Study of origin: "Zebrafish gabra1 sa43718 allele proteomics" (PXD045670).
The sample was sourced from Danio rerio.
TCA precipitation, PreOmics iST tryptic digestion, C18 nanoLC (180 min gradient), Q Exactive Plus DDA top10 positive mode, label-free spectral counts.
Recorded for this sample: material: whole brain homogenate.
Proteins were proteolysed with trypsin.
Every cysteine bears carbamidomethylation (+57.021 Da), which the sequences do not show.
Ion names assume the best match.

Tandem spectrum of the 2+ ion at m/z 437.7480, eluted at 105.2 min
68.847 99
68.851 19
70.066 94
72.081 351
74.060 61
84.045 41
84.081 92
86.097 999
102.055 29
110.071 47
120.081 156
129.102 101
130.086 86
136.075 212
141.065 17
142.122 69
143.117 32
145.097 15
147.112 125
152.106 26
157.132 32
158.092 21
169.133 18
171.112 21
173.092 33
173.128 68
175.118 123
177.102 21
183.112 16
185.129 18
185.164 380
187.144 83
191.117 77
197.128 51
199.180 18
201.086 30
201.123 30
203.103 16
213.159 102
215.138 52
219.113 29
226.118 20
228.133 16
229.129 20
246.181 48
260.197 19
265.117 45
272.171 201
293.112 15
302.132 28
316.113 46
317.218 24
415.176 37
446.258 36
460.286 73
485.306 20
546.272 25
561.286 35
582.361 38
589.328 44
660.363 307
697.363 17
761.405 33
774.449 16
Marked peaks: 147.11: y1 +K; 246.18: y2 +V; 317.22: y3 +A; 446.26: y4 +E; 561.29: y5 +D; 660.36: y6 +V; 761.41: y7 +T; 215.14: b2 +LT; 129.10: y1-H2O; 130.09: y1-NH3; 197.13: b2-H2O; 187.14: a2; 143.12: int AV-CO; 171.11: int AV; 173.09: int EA-CO; 173.13: int TV-CO; 183.11: int TV-H2O; 201.09: int EA; 201.12: int TV; 316.11: int DEA; 72.08: imm. V; 74.06: imm. T; 84.05: imm. E-H2O; 84.08: imm. K-NH3; 86.10: imm. L/I; 102.06: imm. E
Hits:
1. LTVDEAVK [high]
Modifications: none | Chemical formula: C38H67N9O14 | Mass error: +0.8 ppm | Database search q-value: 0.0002 | Measured neutral mass: 873.481 Da | Order taken from the database: none